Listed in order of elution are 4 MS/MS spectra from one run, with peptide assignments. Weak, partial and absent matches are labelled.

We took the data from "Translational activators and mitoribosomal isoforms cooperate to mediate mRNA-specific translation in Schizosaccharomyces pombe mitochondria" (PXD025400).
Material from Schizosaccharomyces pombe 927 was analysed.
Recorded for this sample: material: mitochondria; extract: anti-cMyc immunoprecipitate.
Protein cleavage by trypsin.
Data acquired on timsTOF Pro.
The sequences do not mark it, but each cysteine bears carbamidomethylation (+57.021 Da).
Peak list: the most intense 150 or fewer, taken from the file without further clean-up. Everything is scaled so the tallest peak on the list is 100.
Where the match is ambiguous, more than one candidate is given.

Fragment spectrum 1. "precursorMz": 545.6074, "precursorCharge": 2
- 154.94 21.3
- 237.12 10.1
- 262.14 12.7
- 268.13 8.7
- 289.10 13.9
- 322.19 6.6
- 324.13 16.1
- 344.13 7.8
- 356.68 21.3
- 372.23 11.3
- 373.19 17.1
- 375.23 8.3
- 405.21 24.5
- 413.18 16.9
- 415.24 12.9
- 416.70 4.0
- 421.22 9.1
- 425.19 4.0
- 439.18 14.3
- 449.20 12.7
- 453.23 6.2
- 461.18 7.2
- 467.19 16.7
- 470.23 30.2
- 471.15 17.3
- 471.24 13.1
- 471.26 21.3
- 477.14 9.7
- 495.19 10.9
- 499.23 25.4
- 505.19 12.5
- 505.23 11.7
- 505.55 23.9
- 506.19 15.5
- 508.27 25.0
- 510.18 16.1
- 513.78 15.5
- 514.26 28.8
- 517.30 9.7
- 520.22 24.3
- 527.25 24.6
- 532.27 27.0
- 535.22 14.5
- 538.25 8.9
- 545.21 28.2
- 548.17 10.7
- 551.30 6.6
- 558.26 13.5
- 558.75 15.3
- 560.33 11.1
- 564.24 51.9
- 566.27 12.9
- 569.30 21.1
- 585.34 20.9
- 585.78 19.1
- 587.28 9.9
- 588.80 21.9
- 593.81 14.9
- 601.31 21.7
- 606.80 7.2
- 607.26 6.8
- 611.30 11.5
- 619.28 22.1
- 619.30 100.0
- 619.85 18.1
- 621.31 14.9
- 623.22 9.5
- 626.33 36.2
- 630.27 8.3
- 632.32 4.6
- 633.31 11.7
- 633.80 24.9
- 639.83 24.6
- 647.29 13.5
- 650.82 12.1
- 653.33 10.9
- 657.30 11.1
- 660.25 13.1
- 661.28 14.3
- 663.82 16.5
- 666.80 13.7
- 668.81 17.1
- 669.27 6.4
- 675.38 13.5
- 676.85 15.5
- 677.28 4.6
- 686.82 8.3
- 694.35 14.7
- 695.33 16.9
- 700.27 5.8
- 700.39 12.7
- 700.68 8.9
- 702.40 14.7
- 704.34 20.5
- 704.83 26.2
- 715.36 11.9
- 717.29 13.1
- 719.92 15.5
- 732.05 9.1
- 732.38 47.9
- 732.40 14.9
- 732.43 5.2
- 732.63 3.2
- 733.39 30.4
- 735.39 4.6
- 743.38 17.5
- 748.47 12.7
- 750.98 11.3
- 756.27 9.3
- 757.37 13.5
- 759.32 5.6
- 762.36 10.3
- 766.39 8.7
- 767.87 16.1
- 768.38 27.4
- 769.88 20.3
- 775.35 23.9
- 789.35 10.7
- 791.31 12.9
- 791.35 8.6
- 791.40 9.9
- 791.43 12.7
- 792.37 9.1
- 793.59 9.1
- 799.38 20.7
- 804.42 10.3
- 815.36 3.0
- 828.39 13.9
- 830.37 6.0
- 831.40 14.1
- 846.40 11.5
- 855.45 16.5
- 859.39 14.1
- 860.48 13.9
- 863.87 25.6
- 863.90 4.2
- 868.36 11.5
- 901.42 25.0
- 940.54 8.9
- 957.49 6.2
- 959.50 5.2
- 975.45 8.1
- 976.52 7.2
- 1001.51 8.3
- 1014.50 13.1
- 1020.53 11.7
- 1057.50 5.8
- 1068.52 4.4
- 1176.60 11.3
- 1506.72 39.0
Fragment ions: -
Best match: no confident match
Neutral mass: 1089.200 Da

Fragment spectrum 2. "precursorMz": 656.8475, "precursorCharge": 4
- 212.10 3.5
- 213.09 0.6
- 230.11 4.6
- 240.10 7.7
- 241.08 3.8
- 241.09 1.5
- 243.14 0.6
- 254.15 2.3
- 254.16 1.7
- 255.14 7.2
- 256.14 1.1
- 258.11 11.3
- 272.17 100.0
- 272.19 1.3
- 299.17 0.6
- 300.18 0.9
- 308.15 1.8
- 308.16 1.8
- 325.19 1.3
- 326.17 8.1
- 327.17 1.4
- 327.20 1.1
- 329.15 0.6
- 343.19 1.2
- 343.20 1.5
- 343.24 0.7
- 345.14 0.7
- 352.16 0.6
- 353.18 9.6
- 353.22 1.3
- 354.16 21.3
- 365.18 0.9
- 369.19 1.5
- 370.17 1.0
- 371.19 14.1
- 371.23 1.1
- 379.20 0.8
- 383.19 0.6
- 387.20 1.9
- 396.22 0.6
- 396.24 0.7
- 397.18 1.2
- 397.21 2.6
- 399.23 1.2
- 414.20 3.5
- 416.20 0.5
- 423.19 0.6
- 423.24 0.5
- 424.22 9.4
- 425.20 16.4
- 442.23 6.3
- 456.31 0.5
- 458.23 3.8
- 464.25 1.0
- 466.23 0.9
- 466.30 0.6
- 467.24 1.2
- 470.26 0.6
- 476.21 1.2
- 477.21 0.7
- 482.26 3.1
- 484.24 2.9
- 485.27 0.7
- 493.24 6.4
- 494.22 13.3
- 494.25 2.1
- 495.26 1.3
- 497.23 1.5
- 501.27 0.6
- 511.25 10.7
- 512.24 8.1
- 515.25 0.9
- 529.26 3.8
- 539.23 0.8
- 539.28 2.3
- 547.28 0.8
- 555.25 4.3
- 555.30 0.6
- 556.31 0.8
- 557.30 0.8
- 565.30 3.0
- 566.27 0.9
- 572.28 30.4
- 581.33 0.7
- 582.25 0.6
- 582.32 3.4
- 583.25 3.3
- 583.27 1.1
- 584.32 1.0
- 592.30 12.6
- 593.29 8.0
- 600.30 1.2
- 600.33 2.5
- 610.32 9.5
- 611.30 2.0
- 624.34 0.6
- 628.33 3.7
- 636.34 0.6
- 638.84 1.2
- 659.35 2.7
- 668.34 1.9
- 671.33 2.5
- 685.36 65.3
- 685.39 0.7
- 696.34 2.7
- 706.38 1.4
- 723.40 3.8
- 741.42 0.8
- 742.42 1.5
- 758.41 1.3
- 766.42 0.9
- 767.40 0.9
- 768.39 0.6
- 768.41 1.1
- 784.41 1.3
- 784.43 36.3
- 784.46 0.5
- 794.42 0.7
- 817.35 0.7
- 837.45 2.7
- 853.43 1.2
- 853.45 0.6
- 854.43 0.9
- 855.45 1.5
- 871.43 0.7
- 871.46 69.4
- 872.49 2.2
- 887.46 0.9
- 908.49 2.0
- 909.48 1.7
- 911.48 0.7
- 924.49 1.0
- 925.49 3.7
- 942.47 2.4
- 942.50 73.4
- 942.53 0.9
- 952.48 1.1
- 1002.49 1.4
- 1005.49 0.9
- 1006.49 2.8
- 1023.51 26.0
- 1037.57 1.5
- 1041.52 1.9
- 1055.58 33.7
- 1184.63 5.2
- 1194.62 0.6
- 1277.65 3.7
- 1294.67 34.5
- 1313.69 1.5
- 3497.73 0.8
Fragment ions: -
Best match: no confident match
Neutral mass: 2623.361 Da
Some peaks fit a peptide that may have been co-isolated: QEIASVINADPR (2+), giving 258.11: b(2), 272.17: y(2), 371.19: b(3), 387.20: y(3), 442.23: b(4), 458.23: y(4), 529.26: b(5), 572.28: y(5), 628.33: b(6), 685.36: y(6), 741.42: b(7), 784.43: y(7), 855.45: b(8), 871.46: y(8), 942.50: y(9), 1041.52: b(10), 1055.58: y(10), 1184.63: y(11)

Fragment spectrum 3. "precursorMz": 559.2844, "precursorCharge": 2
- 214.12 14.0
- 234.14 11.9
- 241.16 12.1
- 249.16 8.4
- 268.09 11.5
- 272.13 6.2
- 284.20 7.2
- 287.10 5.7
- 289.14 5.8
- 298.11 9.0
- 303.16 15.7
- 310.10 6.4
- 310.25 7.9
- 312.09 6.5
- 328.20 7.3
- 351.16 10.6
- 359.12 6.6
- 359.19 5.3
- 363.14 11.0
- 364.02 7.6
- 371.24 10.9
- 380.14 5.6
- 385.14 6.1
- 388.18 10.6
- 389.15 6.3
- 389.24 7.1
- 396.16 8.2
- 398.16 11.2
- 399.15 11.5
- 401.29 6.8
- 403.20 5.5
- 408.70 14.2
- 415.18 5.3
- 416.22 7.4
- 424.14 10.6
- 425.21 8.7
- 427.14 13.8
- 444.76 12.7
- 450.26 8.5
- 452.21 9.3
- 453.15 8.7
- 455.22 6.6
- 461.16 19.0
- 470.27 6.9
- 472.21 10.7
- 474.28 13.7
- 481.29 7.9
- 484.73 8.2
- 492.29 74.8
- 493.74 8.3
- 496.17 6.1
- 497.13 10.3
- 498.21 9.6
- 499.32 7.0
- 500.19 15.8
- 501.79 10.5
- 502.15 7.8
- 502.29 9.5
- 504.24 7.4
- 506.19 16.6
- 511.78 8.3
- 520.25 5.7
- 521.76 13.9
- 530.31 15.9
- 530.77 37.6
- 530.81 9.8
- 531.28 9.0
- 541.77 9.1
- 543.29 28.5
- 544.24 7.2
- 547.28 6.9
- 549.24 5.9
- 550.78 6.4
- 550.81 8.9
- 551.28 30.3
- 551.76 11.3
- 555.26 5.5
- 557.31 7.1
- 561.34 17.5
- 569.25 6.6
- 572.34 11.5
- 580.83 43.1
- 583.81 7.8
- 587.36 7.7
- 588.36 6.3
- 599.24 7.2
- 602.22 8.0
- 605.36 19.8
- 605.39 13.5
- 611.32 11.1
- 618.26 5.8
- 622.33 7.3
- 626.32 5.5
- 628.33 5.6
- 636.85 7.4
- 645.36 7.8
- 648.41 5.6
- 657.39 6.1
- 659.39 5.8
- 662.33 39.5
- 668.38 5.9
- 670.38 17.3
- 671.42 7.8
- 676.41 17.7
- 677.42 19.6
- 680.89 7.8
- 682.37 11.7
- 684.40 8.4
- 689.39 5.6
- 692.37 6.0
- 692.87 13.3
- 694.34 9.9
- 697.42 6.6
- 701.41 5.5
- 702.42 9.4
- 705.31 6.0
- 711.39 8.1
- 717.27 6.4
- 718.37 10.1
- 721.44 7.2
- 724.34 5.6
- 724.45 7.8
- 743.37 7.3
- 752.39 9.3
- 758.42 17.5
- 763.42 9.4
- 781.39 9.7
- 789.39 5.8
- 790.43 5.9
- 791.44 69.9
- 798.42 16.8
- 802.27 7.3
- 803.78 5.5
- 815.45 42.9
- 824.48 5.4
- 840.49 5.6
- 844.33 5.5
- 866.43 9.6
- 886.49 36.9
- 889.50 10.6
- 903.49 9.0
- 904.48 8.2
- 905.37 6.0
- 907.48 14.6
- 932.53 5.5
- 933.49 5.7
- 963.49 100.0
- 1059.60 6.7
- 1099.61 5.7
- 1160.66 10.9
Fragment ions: 492.29: y(4), 605.39: y(5), 676.41: y(6), 791.44: y(7), 963.49: y(9), 530.77: y(10)^2+, 328.20: y(3)-NH3, 474.28: y(4)-H2O, 659.39: y(6)-NH3, 424.14: b(5)-H2O, 550.78: precursor-NH3^2+, 359.12: int. GDDA, 385.14: int. PGDD, 415.18: int. DDAI, 569.25: int. PGDDAI
Best match: GPGDDAIFVAR
Confidence: strong
Modified residues: none; Formula: C49H76N14O16; Monoisotopic mass: 1116.5564 Da; Bonds covered: 6 of 10; Neutral mass: 1116.554 Da

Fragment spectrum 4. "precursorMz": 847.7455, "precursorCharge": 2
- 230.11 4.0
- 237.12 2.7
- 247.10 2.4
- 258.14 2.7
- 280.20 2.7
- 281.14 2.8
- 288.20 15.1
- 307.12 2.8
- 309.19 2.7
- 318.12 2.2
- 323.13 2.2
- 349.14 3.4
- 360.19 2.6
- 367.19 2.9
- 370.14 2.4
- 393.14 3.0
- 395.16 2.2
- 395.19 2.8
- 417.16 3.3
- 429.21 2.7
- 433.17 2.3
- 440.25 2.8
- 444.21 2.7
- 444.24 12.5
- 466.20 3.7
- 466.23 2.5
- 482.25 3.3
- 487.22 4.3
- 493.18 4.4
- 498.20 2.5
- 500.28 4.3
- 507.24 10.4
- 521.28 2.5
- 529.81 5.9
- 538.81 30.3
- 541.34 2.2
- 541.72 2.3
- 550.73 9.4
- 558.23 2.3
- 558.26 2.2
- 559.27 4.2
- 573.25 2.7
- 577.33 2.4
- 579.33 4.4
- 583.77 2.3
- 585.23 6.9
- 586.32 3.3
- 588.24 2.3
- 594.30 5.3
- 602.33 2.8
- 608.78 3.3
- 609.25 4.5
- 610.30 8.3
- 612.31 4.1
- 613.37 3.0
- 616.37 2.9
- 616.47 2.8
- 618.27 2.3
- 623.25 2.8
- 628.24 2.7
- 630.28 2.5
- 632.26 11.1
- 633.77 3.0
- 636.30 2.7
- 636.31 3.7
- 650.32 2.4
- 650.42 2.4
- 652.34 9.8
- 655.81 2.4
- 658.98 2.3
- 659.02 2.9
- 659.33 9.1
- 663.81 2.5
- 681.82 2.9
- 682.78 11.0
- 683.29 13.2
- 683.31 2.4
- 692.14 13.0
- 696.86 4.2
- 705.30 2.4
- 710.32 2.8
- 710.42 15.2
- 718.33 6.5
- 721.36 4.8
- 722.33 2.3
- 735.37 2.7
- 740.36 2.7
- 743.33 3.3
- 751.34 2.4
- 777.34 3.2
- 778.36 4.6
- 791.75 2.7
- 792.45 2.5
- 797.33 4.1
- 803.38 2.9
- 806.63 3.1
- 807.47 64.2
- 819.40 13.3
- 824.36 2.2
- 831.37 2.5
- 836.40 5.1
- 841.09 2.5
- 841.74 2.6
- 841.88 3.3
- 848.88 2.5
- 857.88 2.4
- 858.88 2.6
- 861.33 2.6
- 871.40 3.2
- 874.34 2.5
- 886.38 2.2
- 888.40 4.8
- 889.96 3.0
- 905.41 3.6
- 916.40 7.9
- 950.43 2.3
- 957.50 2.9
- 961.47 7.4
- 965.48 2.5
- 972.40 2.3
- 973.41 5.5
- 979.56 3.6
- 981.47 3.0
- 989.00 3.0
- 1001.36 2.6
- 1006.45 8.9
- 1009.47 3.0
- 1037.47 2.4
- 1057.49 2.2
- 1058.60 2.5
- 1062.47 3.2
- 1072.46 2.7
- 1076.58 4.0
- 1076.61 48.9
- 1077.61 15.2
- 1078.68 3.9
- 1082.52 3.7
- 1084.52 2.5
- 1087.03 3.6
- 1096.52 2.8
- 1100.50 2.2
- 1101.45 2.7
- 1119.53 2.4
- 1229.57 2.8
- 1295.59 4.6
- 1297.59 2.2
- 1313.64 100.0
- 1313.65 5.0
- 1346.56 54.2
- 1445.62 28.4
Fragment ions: -
Best match: none found
Neutral mass: 1693.476 Da